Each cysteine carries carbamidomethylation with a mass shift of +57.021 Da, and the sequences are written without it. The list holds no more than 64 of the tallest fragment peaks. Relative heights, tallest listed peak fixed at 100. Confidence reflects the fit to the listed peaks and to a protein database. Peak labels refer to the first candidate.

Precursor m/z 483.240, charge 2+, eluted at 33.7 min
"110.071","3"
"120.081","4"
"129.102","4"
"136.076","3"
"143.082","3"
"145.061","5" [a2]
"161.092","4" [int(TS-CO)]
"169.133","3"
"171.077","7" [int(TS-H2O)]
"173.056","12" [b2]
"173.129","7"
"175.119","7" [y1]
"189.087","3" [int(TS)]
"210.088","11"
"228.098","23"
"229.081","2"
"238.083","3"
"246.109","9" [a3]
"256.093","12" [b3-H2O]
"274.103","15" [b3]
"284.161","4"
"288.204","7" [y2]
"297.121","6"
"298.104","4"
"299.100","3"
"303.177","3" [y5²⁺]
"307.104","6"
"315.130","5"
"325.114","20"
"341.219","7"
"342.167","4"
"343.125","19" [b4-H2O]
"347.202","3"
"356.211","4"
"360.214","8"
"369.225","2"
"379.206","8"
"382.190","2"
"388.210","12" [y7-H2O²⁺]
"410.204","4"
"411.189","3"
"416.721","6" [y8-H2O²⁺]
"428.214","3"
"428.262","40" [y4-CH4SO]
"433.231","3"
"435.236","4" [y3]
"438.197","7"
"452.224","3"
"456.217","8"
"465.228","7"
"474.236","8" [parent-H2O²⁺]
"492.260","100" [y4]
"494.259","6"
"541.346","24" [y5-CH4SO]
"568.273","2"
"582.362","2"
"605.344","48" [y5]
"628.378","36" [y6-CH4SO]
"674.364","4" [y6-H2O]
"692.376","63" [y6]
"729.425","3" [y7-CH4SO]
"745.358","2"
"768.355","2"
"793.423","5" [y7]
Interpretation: DGTSLGM[Oxidation]LR - very high, 99%
Modified residues: oxidation on M7 | Formula: C38H68N12O15S | Matched intensity: 69% | Protein's organism: Homo sapiens | Stretches of unproven order: D1-G2

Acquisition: The material is from Homo sapiens. The digesting enzyme was trypsin. Dissociation method: HCD.